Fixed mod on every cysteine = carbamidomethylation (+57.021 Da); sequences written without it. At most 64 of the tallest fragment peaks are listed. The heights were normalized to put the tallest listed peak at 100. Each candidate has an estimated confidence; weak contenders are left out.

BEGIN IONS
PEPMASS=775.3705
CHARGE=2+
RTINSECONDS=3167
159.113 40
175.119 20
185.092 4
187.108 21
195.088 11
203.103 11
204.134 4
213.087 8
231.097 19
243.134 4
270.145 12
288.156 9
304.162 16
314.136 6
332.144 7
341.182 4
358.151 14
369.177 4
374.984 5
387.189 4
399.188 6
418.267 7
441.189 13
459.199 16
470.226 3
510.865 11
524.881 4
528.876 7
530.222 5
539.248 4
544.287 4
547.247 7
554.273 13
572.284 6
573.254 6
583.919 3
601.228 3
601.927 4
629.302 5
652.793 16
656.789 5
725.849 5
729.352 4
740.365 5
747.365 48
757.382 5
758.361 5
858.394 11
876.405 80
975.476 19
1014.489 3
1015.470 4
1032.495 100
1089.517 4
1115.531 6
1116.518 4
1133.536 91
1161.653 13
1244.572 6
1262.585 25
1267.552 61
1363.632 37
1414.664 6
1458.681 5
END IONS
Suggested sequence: SVTETGVELSNEER
Match probability: 99%
Not ruled out: none
PTMs: none
Elemental formula: C62H104N18O28
Theoretical neutral mass: 1548.7267 Da
Precursor mass error: -0.2 ppm
Intensity explained: 69%
Bonds covered: 10 of 13
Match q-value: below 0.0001
Stretches of unproven order: S1-V2, L9-S10, N11-E12
Peak labels: 175.119 y1, 304.162 y2, 547.247 y4, 747.365 y6, 876.405 y7, 975.476 y8, 1032.495 y9, 1133.536 y10, 1262.585 y11, 1363.632 y12, 187.108 b2, 288.156 b3, 530.222 y4-NH3, 729.352 y6-H2O, 858.394 y7-H2O, 1014.489 y9-H2O, 1015.470 y9-NH3, 1115.531 y10-H2O, 1116.518 y10-NH3, 1244.572 y11-H2O, 270.145 b3-H2O, 399.188 b4-H2O, 159.113 a2, 203.103 internal TE-CO, 213.087 internal TE-H2O, 231.097 internal TE, 243.134 internal EL, 314.136 internal TET-H2O, 332.144 internal TET, 387.189 internal ETGV

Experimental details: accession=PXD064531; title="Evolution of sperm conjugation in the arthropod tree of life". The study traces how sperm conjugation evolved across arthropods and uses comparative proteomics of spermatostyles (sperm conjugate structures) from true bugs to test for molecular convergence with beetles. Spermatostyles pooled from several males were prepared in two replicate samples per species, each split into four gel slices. Conditions of this sample: organism: Cuerna striata; material: spermatostyles (pooled from several males); extract: SDS-PAGE gel slice, in-gel tryptic digest; fraction: gel slice 3. Cleavage enzyme: trypsin. Instrument of acquisition: Orbitrap Fusion Lumos.